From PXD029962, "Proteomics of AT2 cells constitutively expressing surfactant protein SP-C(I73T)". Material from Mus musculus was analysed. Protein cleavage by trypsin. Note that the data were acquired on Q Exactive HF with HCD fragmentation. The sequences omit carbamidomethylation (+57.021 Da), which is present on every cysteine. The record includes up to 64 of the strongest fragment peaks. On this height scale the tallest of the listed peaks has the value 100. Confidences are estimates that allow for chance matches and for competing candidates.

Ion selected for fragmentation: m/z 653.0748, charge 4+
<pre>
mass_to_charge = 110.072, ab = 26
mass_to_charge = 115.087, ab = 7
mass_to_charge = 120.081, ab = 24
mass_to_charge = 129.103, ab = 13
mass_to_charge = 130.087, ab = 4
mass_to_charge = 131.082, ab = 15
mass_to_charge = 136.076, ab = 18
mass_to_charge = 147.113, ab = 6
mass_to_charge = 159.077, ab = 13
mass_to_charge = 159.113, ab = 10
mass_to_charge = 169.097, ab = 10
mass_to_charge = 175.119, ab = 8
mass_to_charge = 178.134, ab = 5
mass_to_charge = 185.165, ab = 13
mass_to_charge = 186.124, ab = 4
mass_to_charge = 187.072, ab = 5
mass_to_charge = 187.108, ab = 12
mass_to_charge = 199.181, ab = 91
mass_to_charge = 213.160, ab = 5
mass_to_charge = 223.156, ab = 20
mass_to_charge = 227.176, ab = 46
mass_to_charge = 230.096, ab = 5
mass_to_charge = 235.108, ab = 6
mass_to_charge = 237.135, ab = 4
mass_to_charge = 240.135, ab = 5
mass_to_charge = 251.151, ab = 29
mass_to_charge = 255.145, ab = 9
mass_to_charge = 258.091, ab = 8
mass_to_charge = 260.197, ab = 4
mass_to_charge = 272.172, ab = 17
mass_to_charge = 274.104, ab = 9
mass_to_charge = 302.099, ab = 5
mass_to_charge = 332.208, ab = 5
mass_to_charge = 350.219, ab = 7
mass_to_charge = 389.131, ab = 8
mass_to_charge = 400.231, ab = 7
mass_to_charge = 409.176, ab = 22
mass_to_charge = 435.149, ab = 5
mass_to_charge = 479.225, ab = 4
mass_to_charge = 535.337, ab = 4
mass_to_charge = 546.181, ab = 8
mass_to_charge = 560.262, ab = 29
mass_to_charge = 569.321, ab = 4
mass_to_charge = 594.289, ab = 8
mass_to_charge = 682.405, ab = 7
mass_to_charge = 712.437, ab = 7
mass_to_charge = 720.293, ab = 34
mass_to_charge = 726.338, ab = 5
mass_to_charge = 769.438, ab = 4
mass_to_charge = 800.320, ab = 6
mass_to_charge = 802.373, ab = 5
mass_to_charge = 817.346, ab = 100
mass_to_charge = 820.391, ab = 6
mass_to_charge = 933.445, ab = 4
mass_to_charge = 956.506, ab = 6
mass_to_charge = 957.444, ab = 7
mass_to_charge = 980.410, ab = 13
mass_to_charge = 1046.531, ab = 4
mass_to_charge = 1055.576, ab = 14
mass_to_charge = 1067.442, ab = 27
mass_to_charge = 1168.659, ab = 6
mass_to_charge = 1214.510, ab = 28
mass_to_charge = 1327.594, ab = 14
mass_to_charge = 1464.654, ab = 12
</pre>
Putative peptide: LLVSADDFGKVHLFSYPCCQPR
Match probability: 99%
Other contenders: none close
Modifications: only the fixed ones
Bond coverage: 12 of 21
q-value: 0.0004
Protein: Echinoderm microtubule-associated protein-like 2 (Eml2, Q7TNG5)
Organism: Mus musculus
Precursor neutral mass: 2608.270 Da
Fragment matches:
<pre>
mass_to_charge = 110.072, ab = 26, ann = Imm-H
mass_to_charge = 115.087, ab = 7, ann = unassigned
mass_to_charge = 120.081, ab = 24, ann = Imm-F
mass_to_charge = 129.103, ab = 13, ann = unassigned
mass_to_charge = 130.087, ab = 4, ann = unassigned
mass_to_charge = 131.082, ab = 15, ann = internal-SA-CO
mass_to_charge = 136.076, ab = 18, ann = Imm-Y
mass_to_charge = 147.113, ab = 6, ann = unassigned
mass_to_charge = 159.077, ab = 13, ann = internal-SA
mass_to_charge = 159.113, ab = 10, ann = internal-VS-CO
mass_to_charge = 169.097, ab = 10, ann = internal-VS-H2O
mass_to_charge = 175.119, ab = 8, ann = y(1)
mass_to_charge = 178.134, ab = 5, ann = unassigned
mass_to_charge = 185.165, ab = 13, ann = internal-LV-CO
mass_to_charge = 186.124, ab = 4, ann = internal-GK
mass_to_charge = 187.072, ab = 5, ann = internal-AD
mass_to_charge = 187.108, ab = 12, ann = internal-VS
mass_to_charge = 199.181, ab = 91, ann = a(2)
mass_to_charge = 213.160, ab = 5, ann = internal-LV
mass_to_charge = 223.156, ab = 20, ann = internal-HL-CO
mass_to_charge = 227.176, ab = 46, ann = b(2)
mass_to_charge = 230.096, ab = 5, ann = internal-PC-CO
mass_to_charge = 235.108, ab = 6, ann = internal-FS
mass_to_charge = 237.135, ab = 4, ann = internal-VH
mass_to_charge = 240.135, ab = 5, ann = unassigned
mass_to_charge = 251.151, ab = 29, ann = internal-HL
mass_to_charge = 255.145, ab = 9, ann = y(2)-NH3
mass_to_charge = 258.091, ab = 8, ann = internal-PC
mass_to_charge = 260.197, ab = 4, ann = unassigned
mass_to_charge = 272.172, ab = 17, ann = y(2)
mass_to_charge = 274.104, ab = 9, ann = internal-SAD
mass_to_charge = 302.099, ab = 5, ann = internal-ADD
mass_to_charge = 332.208, ab = 5, ann = unassigned
mass_to_charge = 350.219, ab = 7, ann = internal-VHL
mass_to_charge = 389.131, ab = 8, ann = internal-SADD
mass_to_charge = 400.231, ab = 7, ann = y(3)
mass_to_charge = 409.176, ab = 22, ann = y(6)²⁺
mass_to_charge = 435.149, ab = 5, ann = internal-DDFG
mass_to_charge = 479.225, ab = 4, ann = unassigned
mass_to_charge = 535.337, ab = 4, ann = unassigned
mass_to_charge = 546.181, ab = 8, ann = internal-PCCQ
mass_to_charge = 560.262, ab = 29, ann = y(4)
mass_to_charge = 569.321, ab = 4, ann = unassigned
mass_to_charge = 594.289, ab = 8, ann = unassigned
mass_to_charge = 682.405, ab = 7, ann = unassigned
mass_to_charge = 712.437, ab = 7, ann = unassigned
mass_to_charge = 720.293, ab = 34, ann = y(5)
mass_to_charge = 726.338, ab = 5, ann = unassigned
mass_to_charge = 769.438, ab = 4, ann = unassigned
mass_to_charge = 800.320, ab = 6, ann = y(6)-NH3
mass_to_charge = 802.373, ab = 5, ann = unassigned
mass_to_charge = 817.346, ab = 100, ann = y(6)
mass_to_charge = 820.391, ab = 6, ann = unassigned
mass_to_charge = 933.445, ab = 4, ann = unassigned
mass_to_charge = 956.506, ab = 6, ann = unassigned
mass_to_charge = 957.444, ab = 7, ann = unassigned
mass_to_charge = 980.410, ab = 13, ann = y(7)
mass_to_charge = 1046.531, ab = 4, ann = unassigned
mass_to_charge = 1055.576, ab = 14, ann = unassigned
mass_to_charge = 1067.442, ab = 27, ann = y(8)
mass_to_charge = 1168.659, ab = 6, ann = unassigned
mass_to_charge = 1214.510, ab = 28, ann = y(9)
mass_to_charge = 1327.594, ab = 14, ann = y(10)
mass_to_charge = 1464.654, ab = 12, ann = y(11)
</pre>